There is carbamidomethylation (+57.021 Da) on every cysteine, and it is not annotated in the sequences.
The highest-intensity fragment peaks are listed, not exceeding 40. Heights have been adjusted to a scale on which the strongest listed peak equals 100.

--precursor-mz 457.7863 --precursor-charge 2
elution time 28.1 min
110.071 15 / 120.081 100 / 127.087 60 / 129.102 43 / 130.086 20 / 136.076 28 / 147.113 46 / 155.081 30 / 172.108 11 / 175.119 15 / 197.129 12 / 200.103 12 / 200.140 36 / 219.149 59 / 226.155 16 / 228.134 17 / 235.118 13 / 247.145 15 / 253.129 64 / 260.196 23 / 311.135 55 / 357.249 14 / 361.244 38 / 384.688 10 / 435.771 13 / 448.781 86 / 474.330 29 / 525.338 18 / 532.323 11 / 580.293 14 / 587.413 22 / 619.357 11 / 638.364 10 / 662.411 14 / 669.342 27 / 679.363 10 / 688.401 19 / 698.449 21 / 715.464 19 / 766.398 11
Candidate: QAQLLTLK
Est. probability: 99%
PTMs: none | Elemental formula: C41H75N11O12 | Error: -1.8 ppm | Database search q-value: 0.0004 | Neutral mass: 913.558 Da | Residues the ladder does not order: Q1-A2
Fragment ions: {"129.102": "y1-18", "130.086": "y1-17", "147.113": "y1", "172.108": "a2", "200.103": "b2", "260.196": "y2", "311.135": "b3-17", "361.244": "y3", "448.781": "precursor-18^2", "474.330": "y4", "587.413": "y5", "698.449": "y6-17", "715.464": "y6"}

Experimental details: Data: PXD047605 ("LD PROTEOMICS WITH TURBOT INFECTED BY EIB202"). Sample: Scophthalmus maximus. The sample: material: liver lipid droplets; time: 48 hours post-injection; treatment: PBS injection (control). The digestion used trypsin. The instrument in this experiment was Q Exactive HF; ions were fragmented by HCD.